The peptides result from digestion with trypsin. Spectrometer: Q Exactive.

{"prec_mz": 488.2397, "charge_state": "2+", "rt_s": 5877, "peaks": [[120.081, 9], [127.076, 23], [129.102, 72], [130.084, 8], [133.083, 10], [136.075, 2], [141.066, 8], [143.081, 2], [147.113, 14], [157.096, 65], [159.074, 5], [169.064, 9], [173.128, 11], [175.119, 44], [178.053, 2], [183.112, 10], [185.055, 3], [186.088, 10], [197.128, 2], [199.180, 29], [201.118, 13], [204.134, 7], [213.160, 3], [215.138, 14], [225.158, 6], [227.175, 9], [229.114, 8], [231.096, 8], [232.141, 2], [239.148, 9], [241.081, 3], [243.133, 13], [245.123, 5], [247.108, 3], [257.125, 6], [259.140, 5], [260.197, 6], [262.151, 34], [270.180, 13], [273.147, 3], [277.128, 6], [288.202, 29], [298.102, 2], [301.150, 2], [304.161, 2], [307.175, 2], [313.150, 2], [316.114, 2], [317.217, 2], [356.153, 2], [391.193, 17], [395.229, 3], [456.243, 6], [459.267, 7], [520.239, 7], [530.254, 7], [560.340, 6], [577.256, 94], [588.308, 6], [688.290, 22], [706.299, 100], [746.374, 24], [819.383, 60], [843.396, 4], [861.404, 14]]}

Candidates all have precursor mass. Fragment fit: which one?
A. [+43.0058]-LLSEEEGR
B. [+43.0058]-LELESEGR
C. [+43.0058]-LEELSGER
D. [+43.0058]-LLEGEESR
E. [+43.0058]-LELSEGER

D, namely [+43.0058]-LLEGEESR. b and y ions matched to peaks: 6 for A, 5 for B, 4 for C, 10 for D and 5 for E.

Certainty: highly likely
Fragment ions:
y1 175.119
y2 262.151
y3 391.193
y4 520.239
y5 577.256
y6 706.299
y7 819.383
b1 157.096
b2 270.180
b4 456.243
y2-17 245.123
y6-18 688.290
a1 129.102
int. LE-28 215.138
int. LE 243.133
int. EGE-18 298.102
int. EGE 316.114